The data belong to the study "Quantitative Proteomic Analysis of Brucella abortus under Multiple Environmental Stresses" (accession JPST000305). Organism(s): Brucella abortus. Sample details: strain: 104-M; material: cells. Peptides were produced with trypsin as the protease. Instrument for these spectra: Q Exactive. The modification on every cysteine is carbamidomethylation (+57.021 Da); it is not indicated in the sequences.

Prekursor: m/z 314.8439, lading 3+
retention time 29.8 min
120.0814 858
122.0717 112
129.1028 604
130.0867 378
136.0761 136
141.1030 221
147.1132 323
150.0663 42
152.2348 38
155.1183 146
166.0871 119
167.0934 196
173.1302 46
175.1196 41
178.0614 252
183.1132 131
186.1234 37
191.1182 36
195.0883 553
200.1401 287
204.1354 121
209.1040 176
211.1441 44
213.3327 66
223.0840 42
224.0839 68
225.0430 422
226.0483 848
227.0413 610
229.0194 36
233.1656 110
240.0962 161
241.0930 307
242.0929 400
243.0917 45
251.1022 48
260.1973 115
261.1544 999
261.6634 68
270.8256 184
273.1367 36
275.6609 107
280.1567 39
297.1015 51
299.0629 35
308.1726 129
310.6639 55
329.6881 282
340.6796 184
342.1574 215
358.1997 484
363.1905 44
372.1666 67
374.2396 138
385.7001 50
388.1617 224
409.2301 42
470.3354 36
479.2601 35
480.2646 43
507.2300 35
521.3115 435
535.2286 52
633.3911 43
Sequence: NIGHFIGGK
Reliability: confident
Formula: C43H67N13O11 | Mass error: +1.7 ppm | Matched intensity: 43% | Bonds covered: 7 of 8 | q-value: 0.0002 | Source protein: methylmalonate-semialdehyde dehydrogenase (CoA acylating) (mmsA, Q57B58) | Position in protein: 3-11 | Taxon: Brucella abortus
Ion assignments:
120.0814 imm. F
129.1028 y1-H2O
130.0867 y1-NH3
147.1132 y1
186.1234 y2-H2O
200.1401 a2
204.1354 y2
261.1544 y3
308.1726 int. IGH
329.6881 y6++
342.1574 int. GHF
358.1997 y7++
374.2396 y4
521.3115 y5